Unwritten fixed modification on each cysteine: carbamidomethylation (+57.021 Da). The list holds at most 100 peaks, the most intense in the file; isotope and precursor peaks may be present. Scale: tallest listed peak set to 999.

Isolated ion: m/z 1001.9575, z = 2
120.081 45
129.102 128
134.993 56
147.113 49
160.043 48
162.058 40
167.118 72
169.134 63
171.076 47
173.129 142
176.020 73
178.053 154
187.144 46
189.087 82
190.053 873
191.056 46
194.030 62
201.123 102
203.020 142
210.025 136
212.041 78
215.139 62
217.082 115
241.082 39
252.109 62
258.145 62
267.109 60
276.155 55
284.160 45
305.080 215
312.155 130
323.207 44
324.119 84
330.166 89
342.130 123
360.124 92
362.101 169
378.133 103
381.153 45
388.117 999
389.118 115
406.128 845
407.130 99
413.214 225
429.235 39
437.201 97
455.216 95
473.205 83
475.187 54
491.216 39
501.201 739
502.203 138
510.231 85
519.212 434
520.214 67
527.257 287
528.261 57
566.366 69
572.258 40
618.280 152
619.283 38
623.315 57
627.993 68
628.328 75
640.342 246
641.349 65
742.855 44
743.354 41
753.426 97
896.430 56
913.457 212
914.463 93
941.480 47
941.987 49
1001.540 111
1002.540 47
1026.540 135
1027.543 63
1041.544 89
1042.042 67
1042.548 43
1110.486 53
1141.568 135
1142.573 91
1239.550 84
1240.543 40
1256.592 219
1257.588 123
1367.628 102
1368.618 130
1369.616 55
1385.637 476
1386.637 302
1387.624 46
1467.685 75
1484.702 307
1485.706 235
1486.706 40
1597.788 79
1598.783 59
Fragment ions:
| m/z | ion |
|---|---|
| 129.102 | y1-H2O |
| 147.113 | y1 |
| 162.058 | a1 |
| 187.144 | internal-TL-CO |
| 189.087 | internal-DT-CO |
| 190.053 | b1 |
| 191.056 | b1+i |
| 215.139 | internal-TL |
| 217.082 | internal-DT |
| 241.082 | b2-CH4SO |
| 252.109 | internal-NH |
| 258.145 | y2-H2O |
| 267.109 | internal-HE |
| 276.155 | y2 |
| 305.080 | b2 |
| 312.155 | internal-DTL-H2O |
| 330.166 | internal-DTL |
| 342.130 | b3-CH4SO |
| 378.133 | a3 |
| 381.153 | internal-NHE |
| 388.117 | b3-H2O |
| 389.118 | b3-H2O+i |
| 406.128 | b3 |
| 407.130 | b3+i |
| 413.214 | y3 |
| 429.235 | internal-DTLV |
| 455.216 | b4-CH4SO |
| 491.216 | a4 |
| 501.201 | b4-H2O |
| 502.203 | b4-H2O+i |
| 510.231 | y4-NH3 |
| 519.212 | b4 |
| 520.214 | b4+i |
| 527.257 | y4 |
| 528.261 | y4+i |
| 618.280 | b5 |
| 619.283 | b5+i |
| 623.315 | y5-NH3 |
| 640.342 | y5 |
| 641.349 | y5+i |
| 742.855 | y12(2+) |
| 743.354 | y12(2+)+i |
| 753.426 | y6 |
| 896.430 | y7-NH3 |
| 913.457 | y7 |
| 914.463 | y7+i |
| 1026.540 | y8 |
| 1027.543 | y8+i |
| 1141.568 | y9 |
| 1142.573 | y9+i |
| 1256.592 | y10 |
| 1257.588 | y10+i |
| 1367.628 | y11-H2O |
| 1368.618 | y11-NH3 |
| 1369.616 | y11-NH3+i |
| 1385.637 | y11 |
| 1386.637 | y11+i |
| 1467.685 | y12-NH3 |
| 1484.702 | y12 |
| 1485.706 | y12+i |
| 1486.706 | y12+2i |
| 1597.788 | y13 |
| 1598.783 | y13+i |
Hits:
1. [Acetyl]-M[Oxidation]DTLVEDDICILNHEK, 0.99
Mods: acetylation on the N-terminus and oxidation on M1; Theoretical neutral mass: 2001.9023 Da; Precursor mass error: -0.9 ppm; Matched intensity: 79%; Protein match: 5-azacytidine-induced protein 2 (Azi2, Q9QYP6); Protein positions: 1-16; Organism: Mus musculus; Order not shown by the fragments: none

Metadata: Material from Mus musculus was analysed. Sample details: material: testis lysate; time: 17-18 days postpartum; treatment: anti-DICER immunoprecipitation; extract: immunoprecipitate, on-bead trypsin digest. The protease here was trypsin. Instrument and fragmentation method: Q Exactive HF-X, HCD.